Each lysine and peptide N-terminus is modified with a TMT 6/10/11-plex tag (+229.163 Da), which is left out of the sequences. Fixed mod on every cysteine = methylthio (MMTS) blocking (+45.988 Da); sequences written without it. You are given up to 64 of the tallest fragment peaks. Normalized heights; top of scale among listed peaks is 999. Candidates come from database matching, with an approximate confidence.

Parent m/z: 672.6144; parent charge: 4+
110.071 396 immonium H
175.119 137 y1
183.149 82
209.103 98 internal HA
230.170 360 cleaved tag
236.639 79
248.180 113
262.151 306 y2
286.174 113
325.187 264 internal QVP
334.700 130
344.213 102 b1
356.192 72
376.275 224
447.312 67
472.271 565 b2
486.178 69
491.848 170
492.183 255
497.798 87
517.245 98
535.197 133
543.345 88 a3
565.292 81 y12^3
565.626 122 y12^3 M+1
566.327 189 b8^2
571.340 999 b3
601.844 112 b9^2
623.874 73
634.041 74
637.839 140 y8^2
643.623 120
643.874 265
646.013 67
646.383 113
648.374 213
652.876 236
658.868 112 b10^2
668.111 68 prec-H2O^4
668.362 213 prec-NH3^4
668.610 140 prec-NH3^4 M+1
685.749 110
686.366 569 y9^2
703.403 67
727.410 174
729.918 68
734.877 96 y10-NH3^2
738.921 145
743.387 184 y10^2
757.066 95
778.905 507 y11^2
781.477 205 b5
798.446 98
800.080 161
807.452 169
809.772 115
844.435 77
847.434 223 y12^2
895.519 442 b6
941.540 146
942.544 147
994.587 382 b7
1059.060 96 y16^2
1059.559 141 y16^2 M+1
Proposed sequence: NQVPINVHANPGKY[+79.9663]IIESR
ID confidence: 95%
Alternative assignments: NQVPINVHANPGKYIIES[+79.9663]R (prob. 5%)
Positional isomers that this scan does not fully resolve.
Formula: C111[13C]8H194N31[15N]2O35P

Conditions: The sample was obtained from Mus musculus. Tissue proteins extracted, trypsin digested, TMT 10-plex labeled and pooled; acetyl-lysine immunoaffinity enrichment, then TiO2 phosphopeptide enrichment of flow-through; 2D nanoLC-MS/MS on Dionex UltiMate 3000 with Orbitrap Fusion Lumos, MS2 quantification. The peptides result from digestion with trypsin. These spectra were measured on Orbitrap Fusion Lumos.